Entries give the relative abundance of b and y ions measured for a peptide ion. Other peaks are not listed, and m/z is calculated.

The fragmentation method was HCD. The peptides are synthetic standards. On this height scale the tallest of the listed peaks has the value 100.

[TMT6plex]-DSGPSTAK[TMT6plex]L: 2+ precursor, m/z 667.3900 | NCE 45
132.102 [8] y(1)
345.197 [100] b(1)
432.229 [40] b(2)
489.251 [35] b(3)
489.360 [26] y(2)
560.397 [21] y(3)
586.303 [6] b(4)
661.445 [9] y(4)
673.335 [13] b(5)
774.383 [18] b(6)
902.551 [6] y(7)
989.583 [9] y(8)

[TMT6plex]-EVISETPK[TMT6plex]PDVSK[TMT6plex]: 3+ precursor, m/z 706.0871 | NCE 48
359.213 [100] b(1)
376.276 [15] y(1)
458.281 [56] b(2)
463.308 [20] y(2)
562.376 [23] y(3)
566.361 [1] y(6)^2+
571.365 [25] b(3)
614.887 [2] y(7)^2+
658.397 [16] b(4)
677.403 [4] y(4)
774.456 [27] y(5)
787.440 [12] b(5)
888.488 [5] b(6)

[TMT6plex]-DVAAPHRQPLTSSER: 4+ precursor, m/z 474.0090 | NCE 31
175.119 [14] y(1)
239.616 [2] y(4)^2+
290.140 [2] y(5)^2+
304.162 [3] y(2)
326.189 [1] b(7)^3+
345.197 [12] b(1)
368.875 [43] b(8)^3+
391.194 [11] y(3)
395.209 [3] y(7)^2+
401.226 [17] b(9)^3+
404.214 [6] y(10)^3+
410.729 [2] b(6)^2+
436.565 [46] y(11)^3+
438.921 [18] b(10)^3+
444.266 [43] b(2)
460.244 [3] y(12)^3+
472.603 [5] b(11)^3+
478.226 [39] y(4)
488.780 [12] b(7)^2+
501.614 [2] b(12)^3+
515.303 [88] b(3)
537.289 [16] y(9)^2+
552.809 [45] b(8)^2+
579.273 [84] y(5)
586.340 [59] b(4)
601.336 [2] b(9)^2+
605.818 [44] y(10)^2+
654.344 [100] y(11)^2+
657.878 [11] b(10)^2+
689.863 [12] y(12)^2+
692.357 [6] y(6)
708.401 [2] b(11)^2+
725.381 [3] y(13)^2+
789.410 [6] y(7)
917.469 [3] y(8)

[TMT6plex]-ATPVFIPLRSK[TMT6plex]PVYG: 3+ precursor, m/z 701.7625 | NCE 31
239.103 [13] y(2)
301.207 [44] b(1)
402.255 [78] b(2)
435.224 [19] y(4)
518.311 [5] y(7)^2+
598.376 [37] b(4)
612.887 [20] b(9)^2+
623.379 [32] y(9)^2+
679.922 [8] y(10)^2+
745.445 [79] b(5)
753.456 [11] y(11)^2+
792.482 [6] y(5)
835.032 [8] b(11)^2+
851.516 [100] y(13)^2+
858.529 [37] b(6)
879.514 [18] y(6)
902.040 [45] y(14)^2+
1245.752 [18] y(9)

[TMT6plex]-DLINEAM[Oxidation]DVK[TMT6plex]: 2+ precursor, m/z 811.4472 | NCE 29
345.197 [30] b(1)
376.276 [35] y(1)
458.281 [33] b(2)
475.344 [100] y(2)
571.365 [40] b(3)
590.371 [9] y(3)
685.408 [15] b(4)
737.406 [7] y(4)
808.444 [20] y(5)
814.451 [32] b(5)
885.488 [15] b(6)
937.486 [10] y(6)
1032.523 [6] b(7)
1051.529 [28] y(7)
1147.550 [51] b(8)
1164.613 [14] y(8)
1246.619 [15] b(9)
1277.697 [10] y(9)

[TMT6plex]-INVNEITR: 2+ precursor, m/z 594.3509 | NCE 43
175.119 [100] y(1)
276.167 [19] y(2)
343.254 [44] b(1)
389.251 [39] y(3)
457.297 [74] b(2)
518.293 [9] y(4)
556.366 [46] b(3)
632.336 [13] y(5)
670.409 [60] b(4)
731.405 [12] y(6)
799.451 [88] b(5)
845.448 [42] y(7)
912.535 [11] b(6)

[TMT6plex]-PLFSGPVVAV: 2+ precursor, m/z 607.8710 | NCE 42
118.086 [9] y(1)
189.123 [15] y(2)
440.307 [23] b(2)
587.375 [17] b(3)
674.407 [15] b(4)
731.429 [100] b(5)
828.482 [10] b(6)
927.550 [25] b(7)
1026.619 [3] b(8)

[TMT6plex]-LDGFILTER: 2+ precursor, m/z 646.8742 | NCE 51
175.119 [100] y(1)
304.162 [16] y(2)
343.254 [24] b(1)
405.209 [22] y(3)
458.281 [68] b(2)
515.303 [98] b(3)
518.293 [8] y(4)
631.377 [2] y(5)
662.371 [79] b(4)
775.455 [12] b(5)
778.446 [1] y(6)
835.467 [14] y(7)
888.539 [1] b(6)
950.494 [1] y(8)

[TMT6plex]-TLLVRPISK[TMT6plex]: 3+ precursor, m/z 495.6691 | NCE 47
331.218 [53] b(1)
337.226 [1] y(4)^2+
376.276 [23] y(1)
406.781 [9] b(5)^2+
415.276 [2] y(5)^2+
444.302 [100] b(2)
463.308 [73] y(2)
464.811 [2] y(6)^2+
511.850 [2] b(7)^2+
521.353 [4] y(7)^2+
555.366 [1] b(8)^2+
557.386 [87] b(3)
576.392 [18] y(3)
577.895 [4] y(8)^2+
656.454 [19] b(4)
673.445 [46] y(4)
928.614 [1] y(6)

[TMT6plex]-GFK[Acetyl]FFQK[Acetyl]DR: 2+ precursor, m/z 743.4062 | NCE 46
175.119 [100] y(1)
287.192 [39] b(1)
290.146 [11] y(2)
434.260 [37] b(2)
460.251 [9] y(3)
604.366 [82] b(3)
735.378 [9] y(5)
751.434 [37] b(4)
882.447 [9] y(6)
898.502 [8] b(5)
1026.561 [4] b(6)
1052.552 [4] y(7)
1311.693 [3] b(8)

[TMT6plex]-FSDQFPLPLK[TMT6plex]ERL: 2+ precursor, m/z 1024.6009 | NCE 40
288.203 [12] y(2)
377.239 [29] b(1)
464.271 [16] b(2)
579.298 [100] b(3)
707.356 [41] b(4)
774.503 [5] y(4)
854.425 [16] b(5)
951.477 [9] b(6)
959.054 [5] b(12)^2+
984.640 [20] y(6)
1194.777 [39] y(8)
1341.846 [12] y(9)
1469.904 [20] y(10)

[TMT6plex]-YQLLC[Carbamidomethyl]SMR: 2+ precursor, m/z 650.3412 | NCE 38
175.119 [99] y(1)
306.159 [13] y(2)
393.191 [9] y(3)
393.234 [46] b(1)
521.292 [83] b(2)
553.222 [15] y(4)
634.376 [100] b(3)
666.306 [22] y(5)
747.460 [65] b(4)
779.390 [25] y(6)
907.449 [65] y(7)
994.523 [24] b(6)
1125.563 [14] b(7)

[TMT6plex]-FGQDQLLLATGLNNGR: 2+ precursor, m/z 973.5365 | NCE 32
175.119 [11] y(1)
232.140 [6] y(2)
346.183 [5] y(3)
377.239 [31] b(1)
434.260 [12] b(2)
460.226 [8] y(4)
562.319 [16] b(3)
573.310 [4] y(5)
630.332 [16] y(6)
677.346 [100] b(4)
731.379 [23] y(7)
802.417 [36] y(8)
805.404 [26] b(5)
915.501 [33] y(9)
918.488 [37] b(6)
1028.585 [26] y(10)
1031.572 [42] b(7)
1141.669 [14] y(11)
1144.656 [33] b(8)
1215.693 [20] b(9)
1269.727 [58] y(12)
1316.741 [8] b(10)
1373.763 [4] b(11)
1384.754 [12] y(13)
1486.847 [4] b(12)
1512.813 [4] y(14)
1569.834 [22] y(15)
1600.890 [2] b(13)
1714.932 [1] b(14)
1771.954 [5] b(15)

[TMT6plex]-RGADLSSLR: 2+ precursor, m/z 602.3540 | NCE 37
175.119 [92] y(1)
288.203 [39] y(2)
315.182 [20] b(4)^2+
371.724 [2] b(5)^2+
375.235 [3] y(3)
386.271 [19] b(1)
415.240 [6] b(6)^2+
458.756 [15] b(7)^2+
462.267 [4] y(4)
514.330 [4] b(3)
515.298 [17] b(8)^2+
575.351 [100] y(5)
629.357 [78] b(4)
690.378 [4] y(6)
761.415 [4] y(7)
818.437 [41] y(8)
829.473 [5] b(6)
916.505 [16] b(7)